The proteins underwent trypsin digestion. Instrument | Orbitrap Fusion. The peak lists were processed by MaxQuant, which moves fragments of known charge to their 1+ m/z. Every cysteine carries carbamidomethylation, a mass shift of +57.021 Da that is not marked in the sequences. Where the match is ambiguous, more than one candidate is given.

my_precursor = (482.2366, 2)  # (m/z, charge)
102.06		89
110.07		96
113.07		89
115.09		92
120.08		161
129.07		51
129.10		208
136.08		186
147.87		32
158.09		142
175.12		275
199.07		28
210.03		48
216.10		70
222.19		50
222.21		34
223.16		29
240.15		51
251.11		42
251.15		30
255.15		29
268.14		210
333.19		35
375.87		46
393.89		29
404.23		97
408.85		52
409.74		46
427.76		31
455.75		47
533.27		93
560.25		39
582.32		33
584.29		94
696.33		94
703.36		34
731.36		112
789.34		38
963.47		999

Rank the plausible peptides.
[Gln->pyro-Glu]-QRYEASAR
Conf.: 0.99
Could also be: none close

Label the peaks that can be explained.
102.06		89 [imm. E]
110.07		96 [?]
113.07		89 [?]
115.09		92 [?]
120.08		161 [?]
129.07		51 [?]
129.10		208 [?]
136.08		186 [imm. Y]
147.87		32 [?]
158.09		142 [y1-NH3+]
175.12		275 [y1+]
199.07		28 [?]
210.03		48 [?]
216.10		70 [?]
222.19		50 [?]
222.21		34 [?]
223.16		29 [?]
240.15		51 [a2+]
251.11		42 [b2-NH3+]
251.15		30 [?]
255.15		29 [?]
268.14		210 [b2+]
333.19		35 [y3+]
375.87		46 [?]
393.89		29 [?]
404.23		97 [y4+]
408.85		52 [?]
409.74		46 [?]
427.76		31 [?]
455.75		47 [?]
533.27		93 [y5+]
560.25		39 [b4+]
582.32		33 [?]
584.29		94 [?]
696.33		94 [y6+]
703.36		34 [?]
731.36		112 [?]
789.34		38 [b7+]
963.47		999 [?]

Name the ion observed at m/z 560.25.
The signal at m/z 560.25 is annotated b4+: the first 4 residues (QRYE), charge 1+.

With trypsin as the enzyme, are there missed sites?
1, C-terminal to R2.

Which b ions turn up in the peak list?
b2, b4 and b7.

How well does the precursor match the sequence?
Since the calculated m/z is 482.2358, the error works out to +1.7 ppm.